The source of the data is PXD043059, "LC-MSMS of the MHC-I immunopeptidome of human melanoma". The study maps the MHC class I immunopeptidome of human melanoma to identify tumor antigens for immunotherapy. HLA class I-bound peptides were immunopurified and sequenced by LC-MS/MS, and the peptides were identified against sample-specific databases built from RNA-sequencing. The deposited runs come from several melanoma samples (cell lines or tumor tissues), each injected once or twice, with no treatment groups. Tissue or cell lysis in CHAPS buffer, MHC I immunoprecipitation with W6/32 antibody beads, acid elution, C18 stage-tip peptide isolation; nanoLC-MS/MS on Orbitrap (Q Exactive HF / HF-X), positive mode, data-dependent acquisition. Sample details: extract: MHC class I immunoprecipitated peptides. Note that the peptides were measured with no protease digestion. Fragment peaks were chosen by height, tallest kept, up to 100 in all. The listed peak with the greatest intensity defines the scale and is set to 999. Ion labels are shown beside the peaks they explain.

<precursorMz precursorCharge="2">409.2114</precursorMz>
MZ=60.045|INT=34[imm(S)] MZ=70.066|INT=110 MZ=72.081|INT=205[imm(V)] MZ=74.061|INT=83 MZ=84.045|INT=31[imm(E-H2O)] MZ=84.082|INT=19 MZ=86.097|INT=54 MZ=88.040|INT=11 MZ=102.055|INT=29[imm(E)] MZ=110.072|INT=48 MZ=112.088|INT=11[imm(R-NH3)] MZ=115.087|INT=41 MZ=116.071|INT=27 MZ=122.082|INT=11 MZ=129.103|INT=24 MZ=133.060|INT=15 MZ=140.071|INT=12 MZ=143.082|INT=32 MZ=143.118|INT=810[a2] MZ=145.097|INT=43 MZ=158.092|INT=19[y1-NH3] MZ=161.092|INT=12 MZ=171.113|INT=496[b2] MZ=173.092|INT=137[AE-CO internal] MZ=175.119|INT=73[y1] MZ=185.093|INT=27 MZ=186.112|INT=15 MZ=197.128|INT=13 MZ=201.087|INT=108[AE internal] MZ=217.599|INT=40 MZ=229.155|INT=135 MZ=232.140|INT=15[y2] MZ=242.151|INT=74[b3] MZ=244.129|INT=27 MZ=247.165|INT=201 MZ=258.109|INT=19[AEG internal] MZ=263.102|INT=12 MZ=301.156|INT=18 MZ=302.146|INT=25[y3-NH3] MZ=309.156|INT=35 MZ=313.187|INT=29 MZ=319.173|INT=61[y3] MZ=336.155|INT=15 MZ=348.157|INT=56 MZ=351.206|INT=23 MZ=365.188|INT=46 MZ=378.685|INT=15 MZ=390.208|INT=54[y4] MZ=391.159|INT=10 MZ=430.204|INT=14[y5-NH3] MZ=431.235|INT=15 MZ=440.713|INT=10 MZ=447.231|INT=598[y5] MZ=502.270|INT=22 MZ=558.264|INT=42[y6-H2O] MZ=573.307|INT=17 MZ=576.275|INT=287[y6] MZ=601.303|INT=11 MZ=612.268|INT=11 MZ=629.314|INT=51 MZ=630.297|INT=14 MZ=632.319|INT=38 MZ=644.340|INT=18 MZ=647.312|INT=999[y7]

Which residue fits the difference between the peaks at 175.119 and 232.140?
Here the gap is 57.021, a match for glycine (G) with its residue mass of 57.021.

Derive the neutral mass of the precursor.
816.408 Da = 2 × (m/z − 1.00728).

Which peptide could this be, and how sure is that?
AVAEGASGR
How sure: 0.99

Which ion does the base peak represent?
At m/z 647.312: y7, corresponding to the last 7 residues (AEGASGR), charge 1+.

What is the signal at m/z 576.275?
The annotation at m/z 576.275 is y6, which stands for the last 6 residues (EGASGR), charge 1+.

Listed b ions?
b2 and b3.

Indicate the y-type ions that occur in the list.
y1, y2, y3, y4, y5, y6 and y7.